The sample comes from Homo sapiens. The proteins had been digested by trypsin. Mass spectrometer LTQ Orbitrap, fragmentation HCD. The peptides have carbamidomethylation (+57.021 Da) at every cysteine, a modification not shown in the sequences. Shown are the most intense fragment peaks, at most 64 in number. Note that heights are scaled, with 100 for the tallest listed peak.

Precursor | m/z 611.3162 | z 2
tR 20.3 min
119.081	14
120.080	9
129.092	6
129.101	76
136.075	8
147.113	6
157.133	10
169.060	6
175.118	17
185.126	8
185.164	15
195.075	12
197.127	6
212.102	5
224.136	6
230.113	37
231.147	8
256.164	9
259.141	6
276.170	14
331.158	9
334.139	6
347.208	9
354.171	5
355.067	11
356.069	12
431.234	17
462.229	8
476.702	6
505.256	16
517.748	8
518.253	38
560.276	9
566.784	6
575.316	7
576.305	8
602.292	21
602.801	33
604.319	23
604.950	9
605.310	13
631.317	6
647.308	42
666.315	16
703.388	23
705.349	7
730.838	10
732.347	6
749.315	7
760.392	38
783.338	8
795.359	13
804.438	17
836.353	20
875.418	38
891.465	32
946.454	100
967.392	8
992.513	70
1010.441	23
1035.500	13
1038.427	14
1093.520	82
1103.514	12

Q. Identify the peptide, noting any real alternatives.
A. {"KFADLSEAANR": "very strong, 99%"}

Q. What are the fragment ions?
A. y1 at 175.118; y4 at 431.234; y5 at 560.276; y6 at 647.308; y7 at 760.392; y8 at 875.418; y9 at 946.454; y10 at 1093.520; b2 at 276.170; b3 at 347.208; b4 at 462.229; b5 at 575.316; b2-NH3 at 259.141; prec-NH3^2+ at 602.801; internal FAD at 334.139; immonium F at 120.080